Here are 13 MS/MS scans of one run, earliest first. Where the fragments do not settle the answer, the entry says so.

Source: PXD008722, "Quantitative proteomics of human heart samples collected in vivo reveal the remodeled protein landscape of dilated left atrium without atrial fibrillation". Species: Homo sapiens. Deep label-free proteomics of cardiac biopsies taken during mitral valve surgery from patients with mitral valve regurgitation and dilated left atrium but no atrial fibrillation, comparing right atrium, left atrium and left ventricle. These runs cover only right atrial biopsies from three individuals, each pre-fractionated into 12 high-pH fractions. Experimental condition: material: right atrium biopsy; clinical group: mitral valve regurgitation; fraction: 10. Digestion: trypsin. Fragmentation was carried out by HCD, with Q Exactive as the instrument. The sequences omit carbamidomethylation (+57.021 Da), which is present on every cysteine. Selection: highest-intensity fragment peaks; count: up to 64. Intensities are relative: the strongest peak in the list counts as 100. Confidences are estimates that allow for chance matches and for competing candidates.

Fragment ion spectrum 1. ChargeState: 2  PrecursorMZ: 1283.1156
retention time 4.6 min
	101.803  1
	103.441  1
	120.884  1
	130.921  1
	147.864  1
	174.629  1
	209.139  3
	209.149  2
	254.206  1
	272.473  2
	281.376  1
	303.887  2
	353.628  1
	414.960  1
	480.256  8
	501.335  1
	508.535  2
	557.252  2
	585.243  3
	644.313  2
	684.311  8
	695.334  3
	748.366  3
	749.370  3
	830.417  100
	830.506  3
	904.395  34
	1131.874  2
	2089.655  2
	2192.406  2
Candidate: unassigned
Measured neutral mass: 2564.217 Da

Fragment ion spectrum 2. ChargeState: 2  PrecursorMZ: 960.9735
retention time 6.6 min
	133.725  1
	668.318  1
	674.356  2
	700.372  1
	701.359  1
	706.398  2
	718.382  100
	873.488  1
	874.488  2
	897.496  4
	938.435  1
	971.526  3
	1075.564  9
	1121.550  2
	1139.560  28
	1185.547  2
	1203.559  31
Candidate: no peptide assigned
Measured neutral mass: 1919.932 Da

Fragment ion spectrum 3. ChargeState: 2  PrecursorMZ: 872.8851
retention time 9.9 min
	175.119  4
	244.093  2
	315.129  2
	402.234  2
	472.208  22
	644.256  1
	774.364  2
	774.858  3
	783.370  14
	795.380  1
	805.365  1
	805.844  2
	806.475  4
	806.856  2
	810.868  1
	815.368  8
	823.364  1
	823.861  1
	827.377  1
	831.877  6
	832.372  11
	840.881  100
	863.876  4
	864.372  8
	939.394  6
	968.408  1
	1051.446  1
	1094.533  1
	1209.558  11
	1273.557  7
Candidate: DQAANLM(ox)ANRGDHCR
ID confidence: 90%
PTMs: oxidation on M7
Molecular formula: C66H109N27O25S2
Source protein: Dystrophin (DMD, P11532)
Species: Homo sapiens
Measured neutral mass: 1743.756 Da
What each peak is: prec-CH4SO²⁺ = 840.881; y3 = 472.208; y14-CH4SO²⁺ = 783.370; b12-CH4SO = 1209.558; y14²⁺ = 815.368; prec-NH3²⁺ = 864.372; b12 = 1273.557; prec-H2O²⁺ = 863.876; y1 = 175.119; y14-NH3²⁺ = 806.856; b3 = 315.129; b2 = 244.093; b11-CH4SO = 1094.533; y5 = 644.256; y8-NH3 = 968.408

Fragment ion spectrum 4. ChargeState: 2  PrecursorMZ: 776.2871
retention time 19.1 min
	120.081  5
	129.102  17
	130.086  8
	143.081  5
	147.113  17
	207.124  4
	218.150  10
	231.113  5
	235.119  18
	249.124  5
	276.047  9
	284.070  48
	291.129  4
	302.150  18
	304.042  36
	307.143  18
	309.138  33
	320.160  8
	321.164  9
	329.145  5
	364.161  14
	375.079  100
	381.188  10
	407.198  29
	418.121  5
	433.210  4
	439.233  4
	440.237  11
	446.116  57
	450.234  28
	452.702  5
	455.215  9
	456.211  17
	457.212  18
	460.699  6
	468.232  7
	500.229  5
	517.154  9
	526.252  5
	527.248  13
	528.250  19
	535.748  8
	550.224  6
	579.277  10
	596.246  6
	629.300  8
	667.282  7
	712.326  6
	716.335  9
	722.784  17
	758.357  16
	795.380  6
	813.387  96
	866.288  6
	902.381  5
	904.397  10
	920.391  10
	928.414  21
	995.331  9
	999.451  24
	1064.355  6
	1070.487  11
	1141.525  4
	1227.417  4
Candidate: no reliable match
Measured neutral mass: 1550.560 Da

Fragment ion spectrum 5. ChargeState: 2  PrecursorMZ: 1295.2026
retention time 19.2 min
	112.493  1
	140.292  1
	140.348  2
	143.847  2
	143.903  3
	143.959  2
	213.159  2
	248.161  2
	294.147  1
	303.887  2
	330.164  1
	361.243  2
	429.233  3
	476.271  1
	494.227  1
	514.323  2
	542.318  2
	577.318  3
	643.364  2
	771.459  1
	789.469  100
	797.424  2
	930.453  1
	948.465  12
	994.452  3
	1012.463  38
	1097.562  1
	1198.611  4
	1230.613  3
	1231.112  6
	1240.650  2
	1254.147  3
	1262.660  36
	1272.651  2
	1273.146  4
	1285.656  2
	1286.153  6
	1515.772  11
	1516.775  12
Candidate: not identified
Measured neutral mass: 2588.391 Da

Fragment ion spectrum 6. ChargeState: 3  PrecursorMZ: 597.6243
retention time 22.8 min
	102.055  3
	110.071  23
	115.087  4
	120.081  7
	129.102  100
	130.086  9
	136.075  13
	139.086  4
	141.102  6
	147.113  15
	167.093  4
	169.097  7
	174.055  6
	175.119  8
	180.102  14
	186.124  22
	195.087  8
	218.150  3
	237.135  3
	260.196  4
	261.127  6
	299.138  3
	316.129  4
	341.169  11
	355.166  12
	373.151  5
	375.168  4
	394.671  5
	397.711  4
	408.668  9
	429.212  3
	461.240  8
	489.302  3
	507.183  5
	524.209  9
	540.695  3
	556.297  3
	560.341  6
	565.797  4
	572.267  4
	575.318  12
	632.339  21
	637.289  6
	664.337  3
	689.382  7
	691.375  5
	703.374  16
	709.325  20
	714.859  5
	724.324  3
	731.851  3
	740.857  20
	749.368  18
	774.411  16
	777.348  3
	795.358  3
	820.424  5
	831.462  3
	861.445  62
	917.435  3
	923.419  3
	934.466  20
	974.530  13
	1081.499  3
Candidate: unassigned
Measured neutral mass: 1789.851 Da

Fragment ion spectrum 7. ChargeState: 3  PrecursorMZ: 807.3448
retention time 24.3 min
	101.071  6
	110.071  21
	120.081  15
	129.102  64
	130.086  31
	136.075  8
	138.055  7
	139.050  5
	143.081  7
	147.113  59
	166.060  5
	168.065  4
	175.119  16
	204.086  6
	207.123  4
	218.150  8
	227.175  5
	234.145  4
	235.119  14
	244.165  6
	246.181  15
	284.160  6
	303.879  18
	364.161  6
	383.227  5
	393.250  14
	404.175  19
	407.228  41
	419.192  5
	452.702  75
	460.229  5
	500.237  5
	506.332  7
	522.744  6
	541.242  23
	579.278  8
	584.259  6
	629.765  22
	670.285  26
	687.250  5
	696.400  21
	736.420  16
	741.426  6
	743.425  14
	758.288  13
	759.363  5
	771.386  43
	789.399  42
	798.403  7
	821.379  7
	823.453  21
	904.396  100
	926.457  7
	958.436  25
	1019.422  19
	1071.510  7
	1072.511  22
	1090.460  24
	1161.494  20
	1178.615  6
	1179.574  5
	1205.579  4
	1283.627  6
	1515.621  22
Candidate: no peptide assigned
Measured neutral mass: 2419.013 Da

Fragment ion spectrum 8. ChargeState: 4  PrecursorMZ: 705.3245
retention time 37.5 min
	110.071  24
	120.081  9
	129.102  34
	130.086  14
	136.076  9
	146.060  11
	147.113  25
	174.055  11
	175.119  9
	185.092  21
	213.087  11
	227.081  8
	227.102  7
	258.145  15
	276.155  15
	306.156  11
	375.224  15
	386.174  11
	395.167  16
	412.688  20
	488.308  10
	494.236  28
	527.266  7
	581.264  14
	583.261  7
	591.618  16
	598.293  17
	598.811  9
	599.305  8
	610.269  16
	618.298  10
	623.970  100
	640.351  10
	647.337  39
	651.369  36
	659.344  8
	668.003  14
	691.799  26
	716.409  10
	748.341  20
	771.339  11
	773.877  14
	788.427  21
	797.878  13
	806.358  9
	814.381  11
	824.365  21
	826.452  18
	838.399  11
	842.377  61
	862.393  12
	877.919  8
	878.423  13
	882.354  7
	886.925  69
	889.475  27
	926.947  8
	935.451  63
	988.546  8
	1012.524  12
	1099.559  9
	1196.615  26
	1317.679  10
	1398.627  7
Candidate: unassigned
Measured neutral mass: 2817.269 Da
Some peaks fit a peptide that may have been co-isolated: DPPSWSVLAGHSR, charge 2, m/z 704.85; its peaks: y1 = 175.119; b2 = 213.087; y5 = 527.266; y6 = 640.351; y8 = 826.452; y10 = 1099.559; y11 = 1196.615

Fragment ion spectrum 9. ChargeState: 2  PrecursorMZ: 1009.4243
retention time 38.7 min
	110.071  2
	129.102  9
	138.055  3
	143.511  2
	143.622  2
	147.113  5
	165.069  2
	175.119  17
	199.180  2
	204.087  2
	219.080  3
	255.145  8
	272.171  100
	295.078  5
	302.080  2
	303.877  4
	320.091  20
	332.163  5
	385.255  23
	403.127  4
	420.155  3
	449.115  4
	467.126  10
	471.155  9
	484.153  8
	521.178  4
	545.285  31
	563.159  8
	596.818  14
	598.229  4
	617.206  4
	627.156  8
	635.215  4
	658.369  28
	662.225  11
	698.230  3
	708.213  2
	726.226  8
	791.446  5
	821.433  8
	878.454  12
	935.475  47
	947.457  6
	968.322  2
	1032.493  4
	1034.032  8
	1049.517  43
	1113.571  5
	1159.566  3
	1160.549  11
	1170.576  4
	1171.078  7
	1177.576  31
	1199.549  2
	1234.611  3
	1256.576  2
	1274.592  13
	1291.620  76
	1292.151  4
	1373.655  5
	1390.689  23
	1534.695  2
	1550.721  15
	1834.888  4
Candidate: unknown
Measured neutral mass: 2016.834 Da

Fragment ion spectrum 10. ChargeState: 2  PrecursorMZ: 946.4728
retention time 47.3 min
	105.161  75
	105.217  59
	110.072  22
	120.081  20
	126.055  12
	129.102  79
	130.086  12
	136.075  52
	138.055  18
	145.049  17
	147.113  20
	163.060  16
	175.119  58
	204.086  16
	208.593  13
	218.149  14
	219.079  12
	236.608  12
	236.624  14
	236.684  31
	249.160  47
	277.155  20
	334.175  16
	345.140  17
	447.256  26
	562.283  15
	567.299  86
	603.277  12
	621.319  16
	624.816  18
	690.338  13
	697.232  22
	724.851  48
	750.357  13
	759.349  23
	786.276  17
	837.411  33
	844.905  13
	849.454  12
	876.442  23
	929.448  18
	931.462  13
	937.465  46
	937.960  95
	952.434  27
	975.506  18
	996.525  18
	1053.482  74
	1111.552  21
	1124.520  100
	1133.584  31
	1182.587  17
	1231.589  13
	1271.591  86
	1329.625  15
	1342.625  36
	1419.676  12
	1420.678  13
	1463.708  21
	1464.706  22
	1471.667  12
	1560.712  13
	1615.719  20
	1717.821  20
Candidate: SVKEAEDNIREMLMAR
ID confidence: 90%
PTMs: none
Molecular formula: C77H134N24O27S2
Source protein: Prefoldin subunit 1 (PFDN1, O60925)
Species: Homo sapiens
Measured neutral mass: 1890.931 Da
What each peak is: prec-NH3²⁺ = 937.960; y9²⁺ = 567.299; y1 = 175.119; y12²⁺ = 724.851; prec-H2O²⁺ = 937.465; y9 = 1133.584; b7 = 759.349; b15 = 1717.821; y10²⁺ = 624.816; y5 = 621.319; y10-NH3 = 1231.589; y14-NH3²⁺ = 844.905; y13-NH3 = 1560.712; y6 = 750.357
Likely interfering peptide: LYGSEAFATDFQDSAAAK, charge 2, m/z 946.44; its peaks: y1 = 147.113; y2 = 218.149; b2 = 277.155; b3 = 334.175; y5 = 447.256; y6 = 562.283; y7 = 690.338; y8 = 837.411; y9 = 952.434; y10 = 1053.482; y11 = 1124.520; y12 = 1271.591; y13 = 1342.625; y14 = 1471.667; y16 = 1615.719

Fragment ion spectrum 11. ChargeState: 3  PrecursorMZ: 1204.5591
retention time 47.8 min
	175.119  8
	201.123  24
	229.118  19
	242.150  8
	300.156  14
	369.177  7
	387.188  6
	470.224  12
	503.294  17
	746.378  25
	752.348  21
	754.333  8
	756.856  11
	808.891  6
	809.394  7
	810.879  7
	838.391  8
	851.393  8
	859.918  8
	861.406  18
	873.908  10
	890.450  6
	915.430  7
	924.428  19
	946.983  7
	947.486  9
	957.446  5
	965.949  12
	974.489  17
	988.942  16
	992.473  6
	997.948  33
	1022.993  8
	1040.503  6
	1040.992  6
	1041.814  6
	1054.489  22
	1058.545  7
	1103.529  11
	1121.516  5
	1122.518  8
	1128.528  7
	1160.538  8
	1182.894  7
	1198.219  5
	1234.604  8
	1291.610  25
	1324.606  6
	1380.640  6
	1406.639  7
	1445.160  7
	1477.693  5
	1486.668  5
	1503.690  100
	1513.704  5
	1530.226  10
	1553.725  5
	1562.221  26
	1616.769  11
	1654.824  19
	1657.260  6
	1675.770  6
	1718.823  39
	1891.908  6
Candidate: unassigned
Measured neutral mass: 3610.655 Da

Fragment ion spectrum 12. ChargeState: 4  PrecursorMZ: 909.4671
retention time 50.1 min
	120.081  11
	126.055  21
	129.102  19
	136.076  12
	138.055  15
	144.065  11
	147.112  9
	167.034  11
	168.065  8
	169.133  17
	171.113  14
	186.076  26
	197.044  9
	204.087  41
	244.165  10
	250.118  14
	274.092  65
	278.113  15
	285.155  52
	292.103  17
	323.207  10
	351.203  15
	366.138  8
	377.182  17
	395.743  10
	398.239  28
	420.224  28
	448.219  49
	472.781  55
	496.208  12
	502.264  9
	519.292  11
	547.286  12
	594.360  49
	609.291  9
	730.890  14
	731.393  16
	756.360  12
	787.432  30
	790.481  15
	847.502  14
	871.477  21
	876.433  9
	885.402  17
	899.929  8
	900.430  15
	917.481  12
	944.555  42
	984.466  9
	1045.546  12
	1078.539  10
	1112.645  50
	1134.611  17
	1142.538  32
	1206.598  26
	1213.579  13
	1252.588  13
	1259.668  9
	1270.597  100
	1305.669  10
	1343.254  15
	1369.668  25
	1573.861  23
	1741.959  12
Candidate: no reliable match
Measured neutral mass: 3633.839 Da
Some peaks fit a peptide that may have been co-isolated: AVNYVGAGTVEFIM(ox)DSK, charge 2, m/z 908.94; its peaks: y1 = 147.112; b2 = 171.113; b3 = 285.155; b4 = 448.219; y4 = 496.208; b5 = 547.286; y5 = 609.291; y6 = 756.360; y7 = 885.402; y8 = 984.466; y10 = 1142.538; y11 = 1213.579; y12 = 1270.597; y13 = 1369.668

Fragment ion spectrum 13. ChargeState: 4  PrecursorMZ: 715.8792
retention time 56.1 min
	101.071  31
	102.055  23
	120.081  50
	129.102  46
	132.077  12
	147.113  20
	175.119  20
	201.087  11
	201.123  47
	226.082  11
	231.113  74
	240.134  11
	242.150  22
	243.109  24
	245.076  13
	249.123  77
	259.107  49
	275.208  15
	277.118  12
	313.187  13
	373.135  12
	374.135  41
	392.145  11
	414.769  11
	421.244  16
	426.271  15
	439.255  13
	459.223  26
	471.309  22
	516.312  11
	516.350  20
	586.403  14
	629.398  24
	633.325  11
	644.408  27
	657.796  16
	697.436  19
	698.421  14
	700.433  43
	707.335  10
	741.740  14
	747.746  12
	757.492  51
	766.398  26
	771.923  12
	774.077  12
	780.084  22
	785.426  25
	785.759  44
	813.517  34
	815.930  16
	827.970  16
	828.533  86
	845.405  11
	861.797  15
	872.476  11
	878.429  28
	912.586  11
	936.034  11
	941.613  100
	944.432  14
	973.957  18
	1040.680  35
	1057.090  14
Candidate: none found
Measured neutral mass: 2859.488 Da